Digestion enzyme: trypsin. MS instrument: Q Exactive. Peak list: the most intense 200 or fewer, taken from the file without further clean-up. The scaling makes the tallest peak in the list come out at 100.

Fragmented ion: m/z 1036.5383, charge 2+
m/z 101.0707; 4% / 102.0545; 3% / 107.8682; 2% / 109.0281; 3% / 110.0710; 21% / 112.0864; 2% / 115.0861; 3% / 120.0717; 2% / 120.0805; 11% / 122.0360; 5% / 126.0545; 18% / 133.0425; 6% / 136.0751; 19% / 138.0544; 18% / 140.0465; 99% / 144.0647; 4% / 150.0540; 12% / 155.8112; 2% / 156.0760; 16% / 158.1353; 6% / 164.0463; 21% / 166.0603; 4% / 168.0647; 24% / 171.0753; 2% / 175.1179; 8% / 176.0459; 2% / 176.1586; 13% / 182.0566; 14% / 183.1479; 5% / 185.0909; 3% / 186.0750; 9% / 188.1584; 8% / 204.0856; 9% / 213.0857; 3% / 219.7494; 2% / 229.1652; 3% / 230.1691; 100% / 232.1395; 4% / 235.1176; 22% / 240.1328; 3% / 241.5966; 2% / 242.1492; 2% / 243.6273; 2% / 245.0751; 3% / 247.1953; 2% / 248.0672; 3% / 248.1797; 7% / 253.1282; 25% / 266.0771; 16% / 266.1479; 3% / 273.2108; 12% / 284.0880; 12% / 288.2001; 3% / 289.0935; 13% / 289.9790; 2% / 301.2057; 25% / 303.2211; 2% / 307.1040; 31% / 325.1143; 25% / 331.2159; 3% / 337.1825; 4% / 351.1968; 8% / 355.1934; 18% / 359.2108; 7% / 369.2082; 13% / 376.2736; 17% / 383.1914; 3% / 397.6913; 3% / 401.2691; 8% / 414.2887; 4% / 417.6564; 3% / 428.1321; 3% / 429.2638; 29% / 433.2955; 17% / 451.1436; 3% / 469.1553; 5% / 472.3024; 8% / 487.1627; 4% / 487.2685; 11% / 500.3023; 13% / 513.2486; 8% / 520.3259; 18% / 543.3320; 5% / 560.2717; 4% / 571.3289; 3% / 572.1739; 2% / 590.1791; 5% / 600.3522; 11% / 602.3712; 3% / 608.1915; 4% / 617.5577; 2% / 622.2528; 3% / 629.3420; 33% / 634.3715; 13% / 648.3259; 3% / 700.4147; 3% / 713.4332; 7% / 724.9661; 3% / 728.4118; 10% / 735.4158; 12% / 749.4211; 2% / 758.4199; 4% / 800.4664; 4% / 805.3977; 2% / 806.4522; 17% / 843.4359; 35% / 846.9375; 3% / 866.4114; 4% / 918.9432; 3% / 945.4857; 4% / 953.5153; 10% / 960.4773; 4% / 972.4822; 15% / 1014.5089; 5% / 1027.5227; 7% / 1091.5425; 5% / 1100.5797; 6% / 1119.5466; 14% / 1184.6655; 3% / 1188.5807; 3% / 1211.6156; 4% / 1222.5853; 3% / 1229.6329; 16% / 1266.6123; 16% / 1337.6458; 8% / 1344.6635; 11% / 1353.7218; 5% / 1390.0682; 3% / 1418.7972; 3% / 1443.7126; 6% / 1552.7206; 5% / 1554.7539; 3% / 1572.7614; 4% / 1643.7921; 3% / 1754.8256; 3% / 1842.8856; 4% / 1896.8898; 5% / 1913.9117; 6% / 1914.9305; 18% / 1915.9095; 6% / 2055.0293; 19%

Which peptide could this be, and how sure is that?
[+229.1629]-AQAEVDEFFATNSGK[+229.1629] (near certain)

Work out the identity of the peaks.
230.1691 -> whole tag; 843.4359 -> b6; 629.3420 -> b4; 429.2638 -> b2; 301.2057 -> b1; 520.3259 -> y3; 376.2736 -> y1; 806.4522 -> y6; 433.2955 -> y2; 1266.6123 -> b9; 1229.6329 -> y9; 972.4822 -> b7; 1119.5466 -> b8; 500.3023 -> b3; 634.3715 -> y4; 735.4158 -> y5; 273.2108 -> a1; 120.0805 -> imm F; 1344.6635 -> y10; 728.4118 -> b5; 953.5153 -> y7; 472.3024 -> a3; 1337.6458 -> b10; 401.2691 -> a2; 1027.5227 -> precursor-H2O++; 1100.5797 -> y8; 1443.7126 -> y11; 1552.7206 -> b12; 1211.6156 -> y9-H2O; 101.0707 -> imm Q; 1572.7614 -> y12; 1643.7921 -> y13; 1754.8256 -> y14-NH3; 700.4147 -> a5; 1554.7539 -> y12-H2O; 102.0545 -> imm E